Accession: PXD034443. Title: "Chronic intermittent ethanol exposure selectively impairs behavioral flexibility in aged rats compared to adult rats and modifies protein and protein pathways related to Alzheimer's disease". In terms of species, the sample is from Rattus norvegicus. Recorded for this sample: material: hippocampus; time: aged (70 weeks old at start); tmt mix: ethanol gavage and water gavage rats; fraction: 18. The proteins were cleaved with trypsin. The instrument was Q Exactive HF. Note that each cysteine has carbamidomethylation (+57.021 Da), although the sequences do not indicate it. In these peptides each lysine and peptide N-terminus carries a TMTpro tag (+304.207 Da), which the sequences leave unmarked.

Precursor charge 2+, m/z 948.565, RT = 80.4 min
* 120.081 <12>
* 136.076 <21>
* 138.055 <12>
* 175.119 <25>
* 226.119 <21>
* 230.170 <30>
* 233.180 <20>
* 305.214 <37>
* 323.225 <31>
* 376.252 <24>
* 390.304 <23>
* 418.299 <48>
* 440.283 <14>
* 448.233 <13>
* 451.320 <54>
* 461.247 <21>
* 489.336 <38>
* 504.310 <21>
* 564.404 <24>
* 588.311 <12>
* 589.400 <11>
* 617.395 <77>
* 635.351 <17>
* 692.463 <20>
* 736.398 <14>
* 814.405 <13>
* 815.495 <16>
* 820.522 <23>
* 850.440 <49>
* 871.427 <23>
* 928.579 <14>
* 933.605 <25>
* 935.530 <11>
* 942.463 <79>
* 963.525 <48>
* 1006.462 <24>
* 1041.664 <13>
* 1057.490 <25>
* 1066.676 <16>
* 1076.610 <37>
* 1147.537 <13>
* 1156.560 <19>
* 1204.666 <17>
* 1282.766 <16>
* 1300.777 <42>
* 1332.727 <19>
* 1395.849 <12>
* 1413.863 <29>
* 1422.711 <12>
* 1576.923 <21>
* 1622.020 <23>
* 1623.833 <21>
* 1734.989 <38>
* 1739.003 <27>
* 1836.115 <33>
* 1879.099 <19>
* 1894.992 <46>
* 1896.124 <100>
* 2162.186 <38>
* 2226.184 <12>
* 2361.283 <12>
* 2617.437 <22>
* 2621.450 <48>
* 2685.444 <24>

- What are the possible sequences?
  AQMTNILQQIK
Reliability: 99%

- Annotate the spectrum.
  305.214: intact tag; 376.252: b1; 451.320: y1; 504.310: b2; 564.404: y2; 635.351: b3; 692.463: y3; 736.398: b4; 820.522: y4; 850.440: b5; 933.605: y5; 935.530: a6; 963.525: b6; 1076.610: b7; 1204.666: b8; 1332.727: b9; 1896.124: parent

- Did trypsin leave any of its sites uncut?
  Zero missed sites.